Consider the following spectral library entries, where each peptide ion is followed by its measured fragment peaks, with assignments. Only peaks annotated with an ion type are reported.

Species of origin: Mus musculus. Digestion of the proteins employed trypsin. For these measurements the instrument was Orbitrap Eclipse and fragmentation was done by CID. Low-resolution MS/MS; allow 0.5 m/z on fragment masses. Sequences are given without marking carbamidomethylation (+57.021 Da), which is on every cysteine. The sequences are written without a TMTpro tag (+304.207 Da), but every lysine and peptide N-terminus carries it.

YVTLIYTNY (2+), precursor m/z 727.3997
279.1   4% (y2-NH3); 296.1   18% (y2); 380.2   26% (y3-NH3); 381.2   8% (y3-NH3 isotope); 397.3   18% (y3)
468.4   4% (b1); 542.2   6% (y4-H2O); 543.3   18% (y4-NH3); 544.2   5% (y4-NH3 isotope); 560.3   42% (y4)
567.4   8% (b2); 668.5   7% (b3); 673.3   8% (y5); 781.6   36% (b4); 782.6   23% (b4 isotope)
894.6   100% (b5); 1057.6   32% (b6); 1158.7   14% (b7)
Confidence: 0.99